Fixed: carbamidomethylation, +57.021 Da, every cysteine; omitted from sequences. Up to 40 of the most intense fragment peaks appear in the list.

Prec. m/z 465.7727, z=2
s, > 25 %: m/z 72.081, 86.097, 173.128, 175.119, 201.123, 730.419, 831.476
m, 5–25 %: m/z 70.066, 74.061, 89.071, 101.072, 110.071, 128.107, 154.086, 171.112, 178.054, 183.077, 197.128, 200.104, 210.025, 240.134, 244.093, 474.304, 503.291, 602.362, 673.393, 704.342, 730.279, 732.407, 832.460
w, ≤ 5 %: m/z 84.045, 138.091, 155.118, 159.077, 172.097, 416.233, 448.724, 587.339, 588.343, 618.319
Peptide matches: {"VTGAQSLVR": "firm, 99%"}
Modified residues: none
Theoretical neutral mass: 929.5294 Da
Mass error: +1.5 ppm
Share of listed intensity explained: 73%
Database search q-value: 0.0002
Measured neutral mass: 929.531 Da
Order taken from the database: S6-V8
Peak annotations:
72.081,imm V
74.061,imm T
84.045,imm Q-NH3
86.097,imm L/I
101.072,imm Q
159.077,internal-TG
173.128,a2
175.119,y1
200.104,internal-AQ
201.123,b2
240.134,b3-H2O
416.233,y8^2
474.304,y4
602.362,y5
673.393,y6
730.419,y7
831.476,y8

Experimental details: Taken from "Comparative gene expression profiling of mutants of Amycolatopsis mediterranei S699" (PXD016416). The sample analysed here came from Amycolatopsis mediterranei S699. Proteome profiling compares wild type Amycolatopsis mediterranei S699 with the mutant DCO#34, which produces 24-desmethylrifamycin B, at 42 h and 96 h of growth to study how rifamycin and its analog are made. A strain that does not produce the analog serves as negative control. Sample details: material: cells. enzyme=trypsin. MS used: Q Exactive.